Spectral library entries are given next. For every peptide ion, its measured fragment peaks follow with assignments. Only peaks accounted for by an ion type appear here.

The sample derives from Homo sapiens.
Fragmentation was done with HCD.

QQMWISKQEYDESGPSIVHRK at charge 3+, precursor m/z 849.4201
216.134 29.08% <int SK>
239.114 49.44% <b2-H2O+>
240.097 80.57% <b2-NH3+>
257.124 64.89% <b2+>
290.132 25.24% <int MW-CO>
303.213 32.79% <y2+>
318.127 45.48% <int MW>
370.154 31.08% <b3-H2O+>
371.138 61.87% <b3-NH3+>
388.164 39.75% <b3+>
418.760 39.65% <y7++>
440.272 55.96% <y3+>
447.269 40.92% <y8++>
539.339 87.30% <y4+>
556.232 24.15% <b4-H2O+>
557.215 69.19% <b4-NH3+>
652.424 24.95% <y5+>
669.311 33.50% <b5-H2O+>
739.453 39.92% <y6+>
814.387 24.21% <y14-NH3++>
836.506 97.80% <y7+>
843.419 34.69% <prec-H2O+++>
843.749 63.09% <prec-NH3+++>
886.947 24.49% <y15++>
893.529 98.73% <y8+>
930.465 90.77% <y16++>
980.559 100.00% <y9+>
987.003 49.41% <y17++>
1080.049 35.35% <y18++>
1109.597 60.50% <y10+>
1145.569 38.50% <y19++>
1224.630 64.89% <y11+>
1387.698 42.58% <y12+>
1516.742 43.29% <y13+>
1644.781 24.78% <y14+>
Est. probability: 99%